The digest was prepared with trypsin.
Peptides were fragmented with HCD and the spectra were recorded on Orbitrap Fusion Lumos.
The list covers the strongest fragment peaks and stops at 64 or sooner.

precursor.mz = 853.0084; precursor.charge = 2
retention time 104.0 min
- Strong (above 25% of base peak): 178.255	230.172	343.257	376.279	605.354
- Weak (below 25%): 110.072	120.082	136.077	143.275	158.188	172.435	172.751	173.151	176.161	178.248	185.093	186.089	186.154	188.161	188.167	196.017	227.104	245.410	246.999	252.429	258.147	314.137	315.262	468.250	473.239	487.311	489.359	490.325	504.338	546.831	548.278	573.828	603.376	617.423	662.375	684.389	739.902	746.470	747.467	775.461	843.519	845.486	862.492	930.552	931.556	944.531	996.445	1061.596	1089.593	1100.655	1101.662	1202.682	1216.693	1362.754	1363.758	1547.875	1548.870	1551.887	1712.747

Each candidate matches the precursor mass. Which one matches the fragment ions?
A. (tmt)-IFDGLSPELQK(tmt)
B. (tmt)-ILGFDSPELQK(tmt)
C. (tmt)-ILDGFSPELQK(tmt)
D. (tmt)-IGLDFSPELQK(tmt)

Choice A, (tmt)-IFDGLSPELQK(tmt).

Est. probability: 0.99
Assignments: y1 +K(tmt) = 376.279, y2 +Q = 504.338, y3 +L = 617.423, y4 +E = 746.470, y5 +P = 843.519, y6 +S = 930.552, y8 +GL = 1100.655, y10 +FD = 1362.754, b1 +(tmt)-I = 343.257, b2 +F = 490.325, b3 +D = 605.354, b4 +G = 662.375, b5 +L = 775.461, b6 +S = 862.492, y2-NH3 = 487.311, a1 = 315.262, a5 = 747.467, int. SP = 185.093, int. PE = 227.104, int. GLS = 258.147, int. SPE = 314.137, int. PELQ = 468.250, immonium F = 120.082, intact tag = 230.172